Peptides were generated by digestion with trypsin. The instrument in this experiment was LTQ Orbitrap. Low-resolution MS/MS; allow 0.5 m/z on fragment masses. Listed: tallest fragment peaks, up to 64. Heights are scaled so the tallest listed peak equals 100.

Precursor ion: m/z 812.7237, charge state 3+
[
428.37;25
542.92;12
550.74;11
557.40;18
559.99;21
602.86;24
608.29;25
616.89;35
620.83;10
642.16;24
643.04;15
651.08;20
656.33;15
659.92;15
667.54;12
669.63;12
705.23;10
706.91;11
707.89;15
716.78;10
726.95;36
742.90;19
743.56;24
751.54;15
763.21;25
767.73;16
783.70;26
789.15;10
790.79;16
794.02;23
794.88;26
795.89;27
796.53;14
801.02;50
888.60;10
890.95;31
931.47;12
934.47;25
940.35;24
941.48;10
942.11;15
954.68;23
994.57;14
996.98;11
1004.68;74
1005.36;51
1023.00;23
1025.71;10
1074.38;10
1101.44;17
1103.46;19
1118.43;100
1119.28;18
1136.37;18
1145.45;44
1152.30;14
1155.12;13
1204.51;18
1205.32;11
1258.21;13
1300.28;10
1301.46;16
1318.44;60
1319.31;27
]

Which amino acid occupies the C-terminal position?
K, lysine.

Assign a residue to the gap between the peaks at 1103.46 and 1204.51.
The gap equals 101.05 and corresponds to threonine (T), which has a residue mass of 101.05.

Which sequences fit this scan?
AYLDC[+57.0215]HLMVTNPSDYVEPLAK, probability 0.99

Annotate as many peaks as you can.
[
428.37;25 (y4)
542.92;12 (unassigned)
550.74;11 (unassigned)
557.40;18 (y5)
559.99;21 (y10(2+))
602.86;24 (b10(2+))
608.29;25 (unassigned)
616.89;35 (y11(2+))
620.83;10 (unassigned)
642.16;24 (unassigned)
643.04;15 (unassigned)
651.08;20 (unassigned)
656.33;15 (y6)
659.92;15 (b11(2+))
667.54;12 (y12(2+))
669.63;12 (unassigned)
705.23;10 (unassigned)
706.91;11 (unassigned)
707.89;15 (unassigned)
716.78;10 (y13(2+))
726.95;36 (unassigned)
742.90;19 (unassigned)
743.56;24 (unassigned)
751.54;15 (unassigned)
763.21;25 (unassigned)
767.73;16 (unassigned)
783.70;26 (unassigned)
789.15;10 (unassigned)
790.79;16 (unassigned)
794.02;23 (unassigned)
794.88;26 (unassigned)
795.89;27 (unassigned)
796.53;14 (unassigned)
801.02;50 (unassigned)
888.60;10 (unassigned)
890.95;31 (b15(2+))
931.47;12 (unassigned)
934.47;25 (y8)
940.35;24 (b16(2+))
941.48;10 (unassigned)
942.11;15 (unassigned)
954.68;23 (unassigned)
994.57;14 (unassigned)
996.98;11 (unassigned)
1004.68;74 (unassigned)
1005.36;51 (b17(2+))
1023.00;23 (unassigned)
1025.71;10 (unassigned)
1074.38;10 (unassigned)
1101.44;17 (unassigned)
1103.46;19 (b9)
1118.43;100 (y10)
1119.28;18 (y10+i)
1136.37;18 (unassigned)
1145.45;44 (b20(2+))
1152.30;14 (unassigned)
1155.12;13 (unassigned)
1204.51;18 (b10)
1205.32;11 (b10+i)
1258.21;13 (unassigned)
1300.28;10 (unassigned)
1301.46;16 (unassigned)
1318.44;60 (b11)
1319.31;27 (b11+i)
]

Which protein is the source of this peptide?
Ribulose-phosphate 3-epimerase, cytoplasmic isoform (Os09g0505700, Q9SE42), residues 65 to 85 (other genes whose proteins hold it: 1).

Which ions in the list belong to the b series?
b9, b10, b11, b15, b16, b17 and b20.

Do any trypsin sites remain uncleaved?
No site was missed.